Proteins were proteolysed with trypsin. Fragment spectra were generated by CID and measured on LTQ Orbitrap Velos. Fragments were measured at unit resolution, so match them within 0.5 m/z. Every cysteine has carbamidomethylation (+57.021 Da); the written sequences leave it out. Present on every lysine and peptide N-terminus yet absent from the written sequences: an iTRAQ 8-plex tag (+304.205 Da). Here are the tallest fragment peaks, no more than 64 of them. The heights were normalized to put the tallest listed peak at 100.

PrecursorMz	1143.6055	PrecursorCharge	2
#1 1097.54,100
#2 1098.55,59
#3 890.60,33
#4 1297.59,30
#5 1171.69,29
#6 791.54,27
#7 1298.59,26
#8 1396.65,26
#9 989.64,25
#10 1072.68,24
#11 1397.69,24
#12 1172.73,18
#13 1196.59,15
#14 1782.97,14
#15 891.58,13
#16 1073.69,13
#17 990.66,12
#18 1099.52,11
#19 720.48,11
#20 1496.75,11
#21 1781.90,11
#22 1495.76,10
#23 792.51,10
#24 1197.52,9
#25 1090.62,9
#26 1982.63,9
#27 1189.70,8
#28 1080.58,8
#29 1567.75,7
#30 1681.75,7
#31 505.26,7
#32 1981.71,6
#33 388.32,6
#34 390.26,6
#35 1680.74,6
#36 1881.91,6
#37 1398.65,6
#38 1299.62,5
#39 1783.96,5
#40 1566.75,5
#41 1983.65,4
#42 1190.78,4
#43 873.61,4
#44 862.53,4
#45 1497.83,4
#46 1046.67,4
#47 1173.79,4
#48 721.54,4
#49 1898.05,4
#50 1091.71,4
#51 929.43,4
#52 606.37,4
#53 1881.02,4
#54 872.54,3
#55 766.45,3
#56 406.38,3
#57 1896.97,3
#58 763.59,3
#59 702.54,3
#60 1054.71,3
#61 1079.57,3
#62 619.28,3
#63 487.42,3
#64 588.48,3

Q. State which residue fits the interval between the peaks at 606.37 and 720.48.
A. The gap equals 114.11 and corresponds to asparagine (N), which has a residue mass of 114.04.

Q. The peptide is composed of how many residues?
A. Length: 18 residues.

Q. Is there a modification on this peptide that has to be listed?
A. No, none to report.

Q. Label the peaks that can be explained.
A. y3 = 390.26, y5 = 619.28, y6 = 766.45, y7 = 929.43, y9 = 1097.54, y10 = 1196.59, y11 = 1297.59, y12 = 1396.65, y13 = 1495.76, y14 = 1566.75, y15 = 1680.74, y16 = 1781.90, y17 = 1881.02, b1 = 406.38, b3 = 606.37, b4 = 720.48, b5 = 791.54, b6 = 890.60, b7 = 989.64, b8 = 1090.62, b9 = 1189.70, b15 = 1896.97, y9-H2O = 1079.57, y9-NH3 = 1080.58, b2-H2O = 487.42, b3-H2O = 588.48, b4-H2O = 702.54, b6-H2O = 872.54, b6-NH3 = 873.61, b8-H2O = 1072.68, b9-H2O = 1171.69, a5 = 763.59, a6 = 862.53, b4 isotope = 721.54, b5 isotope = 792.51, b7 isotope = 990.66, b8 isotope = 1091.71, y9 isotope = 1098.55, b9 isotope = 1190.78, y10 isotope = 1197.52, y11 isotope = 1298.59, y12 isotope = 1397.69, y13 isotope = 1496.75, y15 isotope = 1681.75, y16 isotope = 1782.97, b15 isotope = 1898.05

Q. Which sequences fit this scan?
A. TVTNAVVTVPAYFNDSQR [99%]